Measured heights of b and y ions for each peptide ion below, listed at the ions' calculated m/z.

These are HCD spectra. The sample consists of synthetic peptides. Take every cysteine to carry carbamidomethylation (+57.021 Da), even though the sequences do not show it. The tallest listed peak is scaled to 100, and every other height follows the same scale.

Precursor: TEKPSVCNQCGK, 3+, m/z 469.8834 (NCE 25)
#1 (147.113 6) <y1>
#2 (204.134 9) <y2>
#3 (231.098 21) <b2>
#4 (364.165 14) <y3>
#5 (383.652 26) <y6^2+>
#6 (401.692 14) <b7^2+>
#7 (433.186 10) <y7^2+>
#8 (492.223 19) <y4>
#9 (525.229 21) <y9^2+>
#10 (543.277 14) <b5>
#11 (589.276 100) <y10^2+>
#12 (606.266 50) <y5>
#13 (642.346 26) <b6>
#14 (653.798 31) <y11^2+>
#15 (766.297 50) <y6>

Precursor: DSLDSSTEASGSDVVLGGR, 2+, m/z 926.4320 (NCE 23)
#1 (175.119 2) <y1>
#2 (203.066 6) <b2>
#3 (232.140 11) <y2>
#4 (289.162 67) <y3>
#5 (316.150 6) <b3>
#6 (402.246 66) <y4>
#7 (431.177 19) <b4>
#8 (501.314 35) <y5>
#9 (518.209 21) <b5>
#10 (600.383 7) <y6>
#11 (605.241 12) <b6>
#12 (706.289 10) <b7>
#13 (711.347 7) <y15^2+>
#14 (715.410 14) <y7>
#15 (768.860 10) <y16^2+>
#16 (802.442 19) <y8>
#17 (825.402 16) <y17^2+>
#18 (835.332 25) <b8>
#19 (859.463 73) <y9>
#20 (906.369 37) <b9>
#21 (946.495 100) <y10>
#22 (993.401 27) <b10>
#23 (1017.532 85) <y11>
#24 (1050.422 4) <b11>
#25 (1137.454 6) <b12>
#26 (1146.575 40) <y12>
#27 (1247.623 33) <y13>
#28 (1252.481 2) <b13>
#29 (1334.655 22) <y14>
#30 (1351.550 12) <b14>
#31 (1421.687 17) <y15>
#32 (1450.618 14) <b15>
#33 (1536.714 6) <y16>
#34 (1563.702 10) <b16>
#35 (1620.724 2) <b17>

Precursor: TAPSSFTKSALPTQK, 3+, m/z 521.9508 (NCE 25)
#1 (147.113 1) <y1>
#2 (173.092 18) <b2>
#3 (237.140 1) <y4^2+>
#4 (270.145 1) <b3>
#5 (275.171 1) <y2>
#6 (293.682 1) <y5^2+>
#7 (329.200 1) <y6^2+>
#8 (372.716 1) <y7^2+>
#9 (376.219 1) <y3>
#10 (436.764 1) <y8^2+>
#11 (473.272 8) <y4>
#12 (487.287 1) <y9^2+>
#13 (546.290 1) <b11^2+>
#14 (560.822 1) <y10^2+>
#15 (586.356 1) <y5>
#16 (604.338 5) <y11^2+>
#17 (647.854 9) <y12^2+>
#18 (657.393 1) <y6>
#19 (692.325 1) <b7>
#20 (696.380 100) <y13^2+>
#21 (731.899 2) <y14^2+>
#22 (744.425 4) <y7>
#23 (872.520 1) <y8>
#24 (973.568 1) <y9>
#25 (978.489 1) <b10>
#26 (1120.636 1) <y10>
#27 (1207.668 1) <y11>
#28 (1294.700 1) <y12>

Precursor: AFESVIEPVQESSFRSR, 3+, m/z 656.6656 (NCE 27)
#1 (219.113 17) <b2>
#2 (348.155 5) <b3>
#3 (435.187 3) <b4>
#4 (534.256 2) <b5>
#5 (548.281 1) <y9^2+>
#6 (596.807 32) <y10^2+>
#7 (647.340 1) <b6>
#8 (661.328 29) <y11^2+>
#9 (717.870 100) <y12^2+>
#10 (767.405 26) <y13^2+>
#11 (810.921 68) <y14^2+>
#12 (875.442 63) <y15^2+>

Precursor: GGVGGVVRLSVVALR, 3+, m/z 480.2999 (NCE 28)
#1 (115.050 1) <b2>
#2 (175.119 1) <y1>
#3 (214.119 4) <b3>
#4 (229.658 1) <y4^2+>
#5 (271.140 2) <b4>
#6 (279.192 1) <y5^2+>
#7 (288.203 1) <y2>
#8 (328.162 1) <b5>
#9 (341.703 1) <b8^2+>
#10 (359.240 1) <y3>
#11 (427.230 1) <b6>
#12 (441.761 1) <b10^2+>
#13 (457.301 1) <y8^2+>
#14 (458.309 3) <y4>
#15 (506.835 7) <y9^2+>
#16 (556.369 4) <y10^2+>
#17 (557.377 2) <y5>
#18 (584.880 19) <y11^2+>
#19 (613.391 100) <y12^2+>
#20 (644.409 1) <y6>
#21 (662.925 3) <y13^2+>
#22 (682.399 1) <b8>
#23 (757.493 1) <y7>
#24 (795.484 1) <b9>
#25 (882.516 1) <b10>
#26 (981.584 1) <b11>

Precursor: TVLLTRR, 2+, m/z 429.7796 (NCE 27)
#1 (175.119 96) <y1>
#2 (201.123 100) <b2>
#3 (273.180 7) <y4^2+>
#4 (314.207 33) <b3>
#5 (329.722 81) <y5^2+>
#6 (331.220 7) <y2>
#7 (379.256 32) <y6^2+>
#8 (432.268 37) <y3>
#9 (545.352 37) <y4>
#10 (658.436 77) <y5>
#11 (684.440 50) <b6>

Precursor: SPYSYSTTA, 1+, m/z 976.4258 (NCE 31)
#1 (185.092 31) <b2>
#2 (348.155 100) <b3>
#3 (435.187 73) <b4>
#4 (598.251 26) <b5>
#5 (685.283 22) <b6>